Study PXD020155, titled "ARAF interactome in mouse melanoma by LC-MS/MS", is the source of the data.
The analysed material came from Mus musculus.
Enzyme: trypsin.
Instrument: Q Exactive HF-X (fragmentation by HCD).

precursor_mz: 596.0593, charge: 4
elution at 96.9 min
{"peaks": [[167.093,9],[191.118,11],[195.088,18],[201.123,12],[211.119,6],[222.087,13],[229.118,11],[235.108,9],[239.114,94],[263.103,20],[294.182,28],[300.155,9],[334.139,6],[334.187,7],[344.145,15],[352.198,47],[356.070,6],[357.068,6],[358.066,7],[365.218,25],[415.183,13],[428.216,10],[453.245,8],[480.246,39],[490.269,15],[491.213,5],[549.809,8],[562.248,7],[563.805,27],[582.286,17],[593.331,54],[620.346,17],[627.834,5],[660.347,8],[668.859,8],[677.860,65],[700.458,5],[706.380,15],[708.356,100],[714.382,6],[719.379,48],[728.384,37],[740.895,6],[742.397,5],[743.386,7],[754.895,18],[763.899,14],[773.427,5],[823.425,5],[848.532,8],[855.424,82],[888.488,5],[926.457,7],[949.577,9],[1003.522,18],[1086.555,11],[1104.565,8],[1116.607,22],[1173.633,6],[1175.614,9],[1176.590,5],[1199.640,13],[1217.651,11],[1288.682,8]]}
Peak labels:
201.123  internal LD-CO
211.119  a2
229.118  internal LD
235.108  internal FD-CO
239.114  b2
263.103  internal FD
294.182  y2
300.155  internal LDA
334.139  internal AFD
334.187  b3-H2O
344.145  internal DLD
352.198  b3
365.218  y3
415.183  internal DLDA
428.216  y7 2+
453.245  b4
480.246  y4
490.269  b8 2+
491.213  internal FDLD
563.805  b9 2+
582.286  b5
593.331  y5
620.346  b10 2+
668.859  b11-H2O 2+
677.860  b11 2+
708.356  y6
719.379  b12-H2O 2+
728.384  b12 2+
754.895  b13-H2O 2+
763.899  b13 2+
823.425  b7
855.424  y7
926.457  y8
Likeliest peptide: THLTELQRFLDTAFDLDAFK
Confidence: 99%
PTMs: none
Chemical formula: C109H165N27O33
Theoretical neutral mass: 2380.2063 Da
Precursor error: +0.7 ppm
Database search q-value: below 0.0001
Species: Mus musculus
Precursor neutral mass: 2380.208 Da
Residues whose order the peaks leave open: T1-H2, L6-Q7, F19-K20